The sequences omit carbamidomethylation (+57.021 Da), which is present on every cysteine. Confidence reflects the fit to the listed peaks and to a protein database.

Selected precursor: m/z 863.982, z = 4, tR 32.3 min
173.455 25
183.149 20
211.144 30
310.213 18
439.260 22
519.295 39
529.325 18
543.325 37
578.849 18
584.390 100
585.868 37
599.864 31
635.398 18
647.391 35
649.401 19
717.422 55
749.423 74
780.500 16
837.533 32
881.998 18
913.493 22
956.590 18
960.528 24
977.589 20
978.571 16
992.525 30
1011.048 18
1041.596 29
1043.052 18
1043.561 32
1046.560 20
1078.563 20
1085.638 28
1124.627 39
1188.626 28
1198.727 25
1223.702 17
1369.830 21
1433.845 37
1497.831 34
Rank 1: KYNLKPLVEIVATGTGGVDPLVM[Oxidation]GM[Oxidation]GPVPAIRK
Match confidence: 90%
Monoisotopic mass: 3451.8935 Da
Share of listed intensity explained: 82%
Backbone bonds with an ion: 14 of 32
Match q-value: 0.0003
From protein: Acetyl-CoA C-acetyltransferase (atoB, D5RE94)
Position in protein: 267-299
Protein's organism: Fusobacterium nucleatum
Precursor neutral mass: 3451.899 Da
Fragment ions: y5 (584.390) | y8 (837.533) | y10 (1041.596) | y11 (1188.626) | y14 (1497.831) | y14²⁺ (749.423) | y18²⁺ (913.493) | y20²⁺ (992.525) | y21²⁺ (1043.052) | y22²⁺ (1078.563) | b4 (519.295) | b5 (647.391) | b8 (956.590) | b9 (1085.638) | b9²⁺ (543.325) | b10 (1198.727) | b10²⁺ (599.864) | b11²⁺ (649.401) | y10-CH4SO (977.589) | y12-CH4SO (1223.702) | y14-CH4SO (1433.845) | y14-CH4SO²⁺ (717.422) | y20-CH4SO²⁺ (960.528) | y21-CH4SO²⁺ (1011.048) | b22-NH3²⁺ (1124.627) | PL-CO internal (183.149) | PL internal (211.144) | PLV internal (310.213) | PLVE internal (439.260) | y21²⁺+i (1043.561)

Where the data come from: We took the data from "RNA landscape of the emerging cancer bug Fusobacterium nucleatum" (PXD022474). The sample comes from Fusobacterium nucleatum subsp. nucleatum ATCC 23726. Recorded for this sample: strain: ATCC 23726. Cleavage enzyme: trypsin. The fragmentation method was HCD, and the measurements were made on Orbitrap Fusion.